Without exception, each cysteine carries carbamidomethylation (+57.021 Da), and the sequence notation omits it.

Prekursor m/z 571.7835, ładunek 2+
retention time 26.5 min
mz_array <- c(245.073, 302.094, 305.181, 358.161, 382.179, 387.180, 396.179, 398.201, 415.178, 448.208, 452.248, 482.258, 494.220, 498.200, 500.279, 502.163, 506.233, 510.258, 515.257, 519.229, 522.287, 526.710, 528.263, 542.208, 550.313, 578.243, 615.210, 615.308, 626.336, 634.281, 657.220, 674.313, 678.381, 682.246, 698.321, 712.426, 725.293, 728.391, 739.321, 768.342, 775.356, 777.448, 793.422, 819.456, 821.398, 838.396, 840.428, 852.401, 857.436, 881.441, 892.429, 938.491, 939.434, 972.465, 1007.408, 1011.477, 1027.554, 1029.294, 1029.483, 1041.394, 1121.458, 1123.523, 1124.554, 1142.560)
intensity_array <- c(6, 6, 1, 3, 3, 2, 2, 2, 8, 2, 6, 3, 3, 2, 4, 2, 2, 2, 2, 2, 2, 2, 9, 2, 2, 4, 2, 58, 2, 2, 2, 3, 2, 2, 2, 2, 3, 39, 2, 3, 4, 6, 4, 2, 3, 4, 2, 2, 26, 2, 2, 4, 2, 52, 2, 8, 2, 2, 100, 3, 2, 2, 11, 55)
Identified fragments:
302.094	int. GDE
305.181	y3
358.161	int. DEI
415.178	b4
452.248	y4
506.233	y9-H2O^2
510.258	b5-H2O
528.263	b5
615.308	y5
728.391	y6
838.396	b7
857.436	y7
972.465	y8
1011.477	y9-H2O
1029.483	y9
1142.560	parent
Suggested sequence: LGDEIYFASK
ID confidence: 99%
Modifications: none | Precursor error: -11.4 ppm | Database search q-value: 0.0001 | Source protein: DUF1783-domain-containing protein (PDIGIT_LOCUS11771, A0A9W4UME2) | Species: Periconia digitata | Observed mass: 1141.552 Da

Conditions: Sampled organism(s): Periconia digitata. Sample conditions: strain: Y3 (CNCM I-4278); material: mycelium. Proteolysis: trypsin. Spectra from timsTOF Pro.